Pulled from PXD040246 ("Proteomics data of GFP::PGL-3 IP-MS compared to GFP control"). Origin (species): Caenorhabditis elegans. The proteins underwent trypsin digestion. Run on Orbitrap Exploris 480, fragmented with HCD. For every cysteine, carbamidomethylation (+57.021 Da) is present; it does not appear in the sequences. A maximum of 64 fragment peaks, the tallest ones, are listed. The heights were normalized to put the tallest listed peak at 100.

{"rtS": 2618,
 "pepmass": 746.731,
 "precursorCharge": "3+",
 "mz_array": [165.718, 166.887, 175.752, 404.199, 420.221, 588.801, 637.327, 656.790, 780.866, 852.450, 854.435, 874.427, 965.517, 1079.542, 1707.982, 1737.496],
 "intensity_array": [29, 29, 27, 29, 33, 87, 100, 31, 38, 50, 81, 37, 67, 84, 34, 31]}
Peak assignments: y7 at 854.435, y9 +PQ at 1079.542, y10(2+) +P at 588.801, y11(2+) +P at 637.327, b9 at 852.450, b10 +L at 965.517, internal-PPPQ at 420.221
Peptide candidates:
1. SPIPSSSPVLPPPQPEIEPNR, probability 90%
Molecular formula: C100H160N26O32 | Calculated mass: 2237.1692 Da | Bond coverage: 5 of 20 | Protein: ubiquitinyl hydrolase 1 (otub-4, O44438) | Order not shown by the fragments: S1-V9, P13-Q14, P15-R21